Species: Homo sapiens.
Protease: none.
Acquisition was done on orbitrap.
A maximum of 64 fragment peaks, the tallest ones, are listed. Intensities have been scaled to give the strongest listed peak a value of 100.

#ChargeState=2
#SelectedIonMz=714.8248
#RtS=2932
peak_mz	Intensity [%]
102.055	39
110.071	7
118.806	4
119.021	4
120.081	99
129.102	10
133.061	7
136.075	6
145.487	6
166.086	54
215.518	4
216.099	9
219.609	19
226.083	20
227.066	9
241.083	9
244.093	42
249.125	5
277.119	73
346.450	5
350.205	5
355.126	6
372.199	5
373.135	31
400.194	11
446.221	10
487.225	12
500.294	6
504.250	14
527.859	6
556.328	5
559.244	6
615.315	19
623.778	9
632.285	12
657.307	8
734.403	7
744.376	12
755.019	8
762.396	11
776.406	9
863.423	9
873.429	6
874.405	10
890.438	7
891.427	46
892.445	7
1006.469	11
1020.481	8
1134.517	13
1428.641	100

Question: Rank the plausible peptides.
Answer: DQRSKFENEEF, probability 0.99

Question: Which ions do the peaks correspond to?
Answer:
102.055,imm E
120.081,imm F
166.086,y1
216.099,a2
226.083,b2-H2O
227.066,b2-NH3
244.093,b2
277.119,y2-H2O
355.126,internal-ENE-H2O
372.199,a3
373.135,internal-ENE
400.194,b3
446.221,b7++
487.225,b4
500.294,internal-QRSK
559.244,b9-NH3++
615.315,b5
623.778,b10-NH3++
632.285,b10++
657.307,y10++
744.376,b6-H2O
762.396,b6
873.429,b7-H2O
874.405,b7-NH3
891.427,b7
1134.517,b9
1428.641,precursor

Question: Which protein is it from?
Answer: Core-binding factor subunit beta (CBFB, Q13951), residues 7 to 17.

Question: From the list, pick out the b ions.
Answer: b2, b3, b4, b5, b6, b7, b9 and b10.

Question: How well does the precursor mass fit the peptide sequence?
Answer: With a calculated m/z of 714.8231, the error comes to +2.3 ppm.

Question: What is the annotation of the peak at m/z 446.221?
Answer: The peak at m/z 446.221 is assigned to b7++, which represents the first 7 residues (DQRSKFE), charge 2+.